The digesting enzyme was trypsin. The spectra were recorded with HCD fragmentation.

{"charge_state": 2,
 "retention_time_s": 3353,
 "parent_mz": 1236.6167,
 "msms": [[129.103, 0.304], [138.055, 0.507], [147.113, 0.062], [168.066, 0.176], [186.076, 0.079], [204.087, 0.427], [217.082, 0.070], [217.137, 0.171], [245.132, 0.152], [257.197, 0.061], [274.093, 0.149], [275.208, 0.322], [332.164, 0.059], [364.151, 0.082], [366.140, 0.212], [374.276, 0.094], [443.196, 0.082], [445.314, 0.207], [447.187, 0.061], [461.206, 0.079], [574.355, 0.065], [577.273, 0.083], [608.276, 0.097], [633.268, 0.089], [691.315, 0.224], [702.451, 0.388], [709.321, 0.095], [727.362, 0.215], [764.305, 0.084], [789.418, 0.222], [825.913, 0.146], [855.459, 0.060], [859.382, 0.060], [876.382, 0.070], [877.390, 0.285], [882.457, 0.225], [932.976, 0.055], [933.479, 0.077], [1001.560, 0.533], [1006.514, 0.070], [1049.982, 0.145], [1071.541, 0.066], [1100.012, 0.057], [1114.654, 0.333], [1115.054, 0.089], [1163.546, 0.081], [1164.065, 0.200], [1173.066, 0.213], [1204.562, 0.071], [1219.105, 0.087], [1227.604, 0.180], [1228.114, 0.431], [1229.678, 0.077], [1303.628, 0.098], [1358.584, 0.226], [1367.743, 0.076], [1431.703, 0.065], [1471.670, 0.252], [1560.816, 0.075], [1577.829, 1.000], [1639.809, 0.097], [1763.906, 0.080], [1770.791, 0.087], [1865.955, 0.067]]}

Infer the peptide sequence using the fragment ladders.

Precursor m/z 1236.6167 at 2+ works out to 2471.219 Da neutral mass.

Beginning at water plus a proton (19.018), read the y ions from the C-terminus:
y1 147.113: +128.095 = K
y2 275.208: +128.095 = K
y3 374.276: +99.068 = V
y4 445.314: +71.038 = A
y5 574.355: +129.041 = E
y6 702.451: +128.096 = K
y ion 1001.560: +299.109 = a gap, left open
y ion 1114.654: +113.094 = L/I
y ion 1229.678: +115.024 = D
y ion 1577.829: +348.151 = a gap, left open
y ion 1763.906: +186.077 = W
Last y ion to MH+: 708.32 = a gap, left open

b series, reading in from the N-terminus, initial value a proton (1.007):
b2 245.132: +244.125 = tentatively F + P, or L/I + M, order unknown
b3 332.164: +87.032 = S
b4 461.206: +129.042 = E
b5 608.276: +147.070 = F
b6 709.321: +101.045 = T
b ion 1358.584: +649.263 = a gap, left open
b ion 1471.670: +113.086 = L/I
b ion 1770.791: +299.121 = a gap, left open

These steps get as far as [244.125]SEFTW[348.151]DL[299.121]KEAVKK, leaving the gaps open. Each L may be isoleucine.

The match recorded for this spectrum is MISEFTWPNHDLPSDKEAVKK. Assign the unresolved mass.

244.125: MI, 244.125 by calculation
348.151: PNH, 348.155 by calculation
299.121: PSD, 299.112 by calculation
The peptide's calculated mass is 2471.215 Da.

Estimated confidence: 99%
Peaks accounted for: 129.103 y1-H2O; 147.113 y1; 217.082 int SE; 217.137 a2; 245.132 b2; 257.197 y2-H2O; 275.208 y2; 332.164 b3; 364.151 int SEF; 374.276 y3; 443.196 b4-H2O; 445.314 y4; 461.206 b4; 574.355 y5; 577.273 int PNHDL; 608.276 b5; 691.315 b6-H2O; 702.451 y6; 709.321 b6; 789.418 y14²⁺; 877.390 b7-H2O; 882.457 y15²⁺; 932.976 y16²⁺; 933.479 y16²⁺ isotope; 1001.560 y9; 1006.514 y17²⁺; 1049.982 b18²⁺; 1114.654 y10; 1227.604 parent-H2O²⁺; 1228.114 parent-NH3²⁺; 1229.678 y11; 1358.584 b11; 1471.670 b12; 1560.816 y14-NH3; 1577.829 y14; 1763.906 y15; 1770.791 b15